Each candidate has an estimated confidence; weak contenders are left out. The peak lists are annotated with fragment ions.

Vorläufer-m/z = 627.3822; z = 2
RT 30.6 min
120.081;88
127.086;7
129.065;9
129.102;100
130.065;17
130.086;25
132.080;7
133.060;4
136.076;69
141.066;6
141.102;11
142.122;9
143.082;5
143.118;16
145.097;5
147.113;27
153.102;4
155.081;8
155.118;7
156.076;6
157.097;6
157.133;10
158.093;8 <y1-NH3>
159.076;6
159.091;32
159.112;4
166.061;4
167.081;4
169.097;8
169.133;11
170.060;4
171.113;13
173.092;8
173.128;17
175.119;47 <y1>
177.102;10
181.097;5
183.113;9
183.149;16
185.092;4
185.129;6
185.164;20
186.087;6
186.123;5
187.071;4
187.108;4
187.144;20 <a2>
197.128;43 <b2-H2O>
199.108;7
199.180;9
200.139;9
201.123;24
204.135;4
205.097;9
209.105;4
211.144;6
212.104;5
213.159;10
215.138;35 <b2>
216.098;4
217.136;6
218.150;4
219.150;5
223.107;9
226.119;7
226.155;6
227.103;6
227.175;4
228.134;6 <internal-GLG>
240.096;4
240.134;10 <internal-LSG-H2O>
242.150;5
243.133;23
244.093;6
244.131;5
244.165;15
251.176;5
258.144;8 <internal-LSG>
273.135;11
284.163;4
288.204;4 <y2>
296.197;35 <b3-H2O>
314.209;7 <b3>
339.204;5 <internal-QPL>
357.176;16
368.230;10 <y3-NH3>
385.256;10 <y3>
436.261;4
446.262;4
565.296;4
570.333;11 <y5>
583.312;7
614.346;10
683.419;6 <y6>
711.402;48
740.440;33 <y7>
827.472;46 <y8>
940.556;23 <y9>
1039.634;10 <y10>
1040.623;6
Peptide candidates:
#1 ITVLSGLGQPLR, 99%
PTMs: none
Monoisotopic mass: 1252.7503 Da
Precursor mass error: -0.4 ppm
Backbone bonds with an ion: 9 of 11
Order not fixed by the main ion series: I1-T2, G8-Q9

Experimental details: An enrichment culture of polyphosphate accumulating organisms (dominated by Ca. Accumulibacter and Dechloromonas) was grown in an anaerobic-aerobic sequencing batch reactor simulating enhanced biological phosphate removal. The carbon source was switched to uniformly 13C-labelled acetate for 32 cycles (8 days), and biomass was sampled at the end of aerobic phases to follow 13C incorporation into extracellular polymeric substance proteins and estimate protein turnover. Experimental condition: organism: polyphosphate accumulating organism enrichment (Ca. Accumulibacter, Dechloromonas); material: extracellular polymeric substances of enrichment biomass; treatment: 13C-acetate labelling; medium: mineral medium with acetate and yeast extract; setting: anaerobic-aerobic sequencing batch reactor, end of aerobic phase; extract: alkaline EPS extraction (0.1 M NaOH, 80 °C). For digestion, trypsin was used. Instrument = Q Exactive; fragmentation = HCD.